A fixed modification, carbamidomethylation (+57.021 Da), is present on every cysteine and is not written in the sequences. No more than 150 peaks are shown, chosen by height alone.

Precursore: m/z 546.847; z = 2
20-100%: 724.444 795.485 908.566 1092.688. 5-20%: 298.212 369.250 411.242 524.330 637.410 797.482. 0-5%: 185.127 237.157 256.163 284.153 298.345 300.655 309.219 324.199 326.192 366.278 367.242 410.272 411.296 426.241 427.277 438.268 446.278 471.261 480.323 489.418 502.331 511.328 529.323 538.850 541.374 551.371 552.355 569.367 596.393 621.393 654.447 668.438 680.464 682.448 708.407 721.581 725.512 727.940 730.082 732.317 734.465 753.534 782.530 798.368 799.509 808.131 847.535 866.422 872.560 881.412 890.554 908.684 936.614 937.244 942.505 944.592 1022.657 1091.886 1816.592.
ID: ALLASLIVHR - 99%
Mods: none
Molecular formula: C50H89N15O12
Share of listed intensity explained: 84%
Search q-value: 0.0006
Protein's organism: Mus musculus
Neutral mass: 1091.679 Da
Order not shown by the fragments: V8-R10
Identified fragments: y3 at 411.242, y4 at 524.330, y5 at 637.410, y6 at 724.444, y7 at 795.485, y8 at 908.566, y9^2+ at 511.328, b2 at 185.127, b3 at 298.212, b4 at 369.250, b6 at 569.367, b7 at 682.448, y8-H2O at 890.554, y8-NH3^2+ at 446.278, y9-H2O^2+ at 502.331, b5-H2O at 438.268, precursor at 1092.688

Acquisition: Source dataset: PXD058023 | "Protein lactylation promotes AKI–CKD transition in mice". The biological material was derived from Mus musculus. Experimental condition: material: kidney. Digestion of the proteins employed trypsin. Source instrument: timsTOF Pro. These are deconvoluted peaks, so an ion of higher charge, the precursor included, can appear at its 1+ m/z.